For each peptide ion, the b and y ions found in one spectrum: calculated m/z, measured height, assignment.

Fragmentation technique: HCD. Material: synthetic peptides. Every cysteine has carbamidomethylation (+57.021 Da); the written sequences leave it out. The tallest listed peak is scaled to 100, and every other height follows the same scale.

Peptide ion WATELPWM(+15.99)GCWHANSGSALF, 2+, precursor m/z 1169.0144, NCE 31
peak(166.086, 12) (y1)
peak(258.124, 98) (b2)
peak(279.170, 21) (y2)
peak(359.171, 63) (b3)
peak(488.214, 80) (b4)
peak(601.298, 65) (b5)
peak(868.869, 18) (y15^2+)
peak(903.432, 22) (y9)
peak(1306.563, 44) (y12)
peak(1453.599, 27) (y13)
peak(1571.656, 34) (b12)
peak(1736.731, 100) (y15)

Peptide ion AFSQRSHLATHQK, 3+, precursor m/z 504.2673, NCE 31
peak(147.113, 10) (y1)
peak(219.113, 13) (b2)
peak(275.171, 6) (y2)
peak(407.701, 14) (b7^2+)
peak(412.230, 5) (y3)
peak(464.243, 14) (b8^2+)
peak(499.762, 5) (b9^2+)
peak(513.278, 9) (y4)
peak(539.299, 5) (y9^2+)
peak(550.286, 5) (b10^2+)
peak(584.315, 22) (y5)
peak(603.329, 8) (y10^2+)
peak(618.815, 13) (b11^2+)
peak(646.845, 100) (y11^2+)
peak(677.337, 5) (b6)
peak(682.845, 8) (b12^2+)
peak(697.399, 12) (y6)
peak(720.379, 15) (y12^2+)
peak(814.395, 14) (b7)
peak(998.517, 4) (b9)

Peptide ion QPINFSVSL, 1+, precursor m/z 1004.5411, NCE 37
peak(132.102, 7) (y1)
peak(219.134, 44) (y2)
peak(226.119, 23) (b2)
peak(339.203, 100) (b3)
peak(453.246, 19) (b4)
peak(600.314, 8) (b5)
peak(873.446, 30) (b8)

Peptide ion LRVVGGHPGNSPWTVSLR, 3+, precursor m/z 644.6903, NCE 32
peak(175.119, 17) (y1)
peak(360.219, 15) (b7^2+)
peak(375.235, 4) (y3)
peak(429.745, 8) (y7^2+)
peak(437.256, 16) (b9^2+)
peak(474.303, 5) (y4)
peak(494.278, 17) (b10^2+)
peak(537.794, 14) (b11^2+)
peak(575.351, 14) (y5)
peak(582.372, 17) (b6)
peak(607.320, 59) (y11^2+)
peak(719.431, 100) (b7)
peak(761.430, 6) (y6)
peak(858.483, 66) (y7)
peak(945.515, 25) (y8)
peak(1059.558, 12) (y9)
peak(1116.580, 23) (y10)
peak(1213.632, 18) (y11)

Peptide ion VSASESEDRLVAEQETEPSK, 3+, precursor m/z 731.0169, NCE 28
peak(147.113, 5) (y1)
peak(187.108, 51) (b2)
peak(234.145, 3) (y2)
peak(258.145, 4) (b3)
peak(331.198, 54) (y3)
peak(345.177, 6) (b4)
peak(409.698, 2) (y7^2+)
peak(460.240, 5) (y4)
peak(474.219, 6) (b5)
peak(481.215, 9) (b9^2+)
peak(509.738, 2) (y9^2+)
peak(537.757, 11) (b10^2+)
peak(561.288, 12) (y5)
peak(587.291, 4) (b11^2+)
peak(622.810, 2) (b12^2+)
peak(690.330, 14) (y6)
peak(693.865, 7) (y12^2+)
peak(751.378, 10) (y13^2+)
peak(815.881, 12) (b15^2+)
peak(815.900, 12) (y14^2+)
peak(818.389, 12) (y7)
peak(859.416, 52) (y15^2+)
peak(923.937, 30) (y16^2+)
peak(947.432, 10) (y8)
peak(961.422, 4) (b9)
peak(967.453, 75) (y17^2+)
peak(1002.971, 100) (y18^2+)
peak(1018.469, 24) (y9)
peak(1046.487, 87) (y19^2+)
peak(1074.506, 9) (b10)
peak(1117.537, 4) (y10)
peak(1173.575, 6) (b11)
peak(1244.612, 3) (b12)
peak(1373.654, 2) (b13)

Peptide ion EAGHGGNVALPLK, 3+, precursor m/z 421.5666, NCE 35
peak(147.113, 43) (y1)
peak(179.128, 4) (y3^2+)
peak(260.197, 25) (y2)
peak(357.250, 100) (y3)
peak(395.167, 2) (b4)
peak(470.334, 30) (y4)
peak(503.296, 2) (y10^2+)
peak(531.806, 3) (y11^2+)
peak(541.371, 23) (y5)
peak(567.325, 5) (y12^2+)
peak(623.253, 13) (b7)
peak(640.439, 2) (y6)
peak(722.322, 4) (b8)
peak(793.359, 3) (b9)
peak(868.525, 2) (y9)

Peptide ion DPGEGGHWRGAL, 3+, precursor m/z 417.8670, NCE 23
peak(132.102, 3) (y1)
peak(203.139, 1) (y2)
peak(213.087, 8) (b2)
peak(260.160, 1) (y3)
peak(270.108, 2) (b3)
peak(301.674, 1) (y5^2+)
peak(325.630, 1) (b7^2+)
peak(370.204, 5) (y6^2+)
peak(398.714, 6) (y7^2+)
peak(399.151, 1) (b4)
peak(416.262, 3) (y4)
peak(427.225, 25) (y8^2+)
peak(456.173, 1) (b5)
peak(491.746, 7) (y9^2+)
peak(520.257, 100) (y10^2+)
peak(560.750, 1) (b11^2+)
peak(568.783, 12) (y11^2+)
peak(602.341, 11) (y5)
peak(650.253, 1) (b7)
peak(739.400, 1) (y6)
peak(796.421, 1) (y7)
peak(853.443, 3) (y8)
peak(982.485, 1) (y9)
peak(1039.507, 1) (y10)